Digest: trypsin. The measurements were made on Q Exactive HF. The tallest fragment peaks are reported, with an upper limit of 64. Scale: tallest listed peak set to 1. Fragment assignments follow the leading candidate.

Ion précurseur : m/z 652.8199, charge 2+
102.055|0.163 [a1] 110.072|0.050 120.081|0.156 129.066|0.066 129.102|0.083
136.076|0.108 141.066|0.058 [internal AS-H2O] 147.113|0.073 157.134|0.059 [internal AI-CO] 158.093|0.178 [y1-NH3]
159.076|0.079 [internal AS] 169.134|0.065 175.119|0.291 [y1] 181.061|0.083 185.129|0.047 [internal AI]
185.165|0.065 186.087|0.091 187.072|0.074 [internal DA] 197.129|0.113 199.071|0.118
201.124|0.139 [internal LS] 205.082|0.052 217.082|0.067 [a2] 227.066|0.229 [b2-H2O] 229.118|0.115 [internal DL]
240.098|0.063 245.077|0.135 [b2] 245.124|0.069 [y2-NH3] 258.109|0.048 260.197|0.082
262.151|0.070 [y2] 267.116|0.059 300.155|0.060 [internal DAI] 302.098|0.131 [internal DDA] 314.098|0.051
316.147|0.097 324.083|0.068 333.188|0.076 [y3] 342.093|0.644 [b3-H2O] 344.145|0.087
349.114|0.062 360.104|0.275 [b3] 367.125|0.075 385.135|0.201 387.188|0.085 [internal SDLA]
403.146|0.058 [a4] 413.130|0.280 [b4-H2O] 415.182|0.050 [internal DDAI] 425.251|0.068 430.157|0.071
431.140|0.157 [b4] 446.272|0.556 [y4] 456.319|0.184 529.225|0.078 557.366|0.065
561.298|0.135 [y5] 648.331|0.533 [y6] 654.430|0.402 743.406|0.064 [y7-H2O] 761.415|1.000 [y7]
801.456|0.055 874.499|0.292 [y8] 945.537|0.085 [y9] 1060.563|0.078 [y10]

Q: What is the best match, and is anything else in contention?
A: EDDAILSDLASR, almost certain, 99%
Probable co-eluting peptide: NADEVIVSSTSAEVTPVIK, 3+, precursor 653.68. Ions: 147.113 -> y1, 186.087 -> b2, 260.197 -> y2, 430.157 -> b4, 456.319 -> y4, 529.225 -> b5, 557.366 -> y5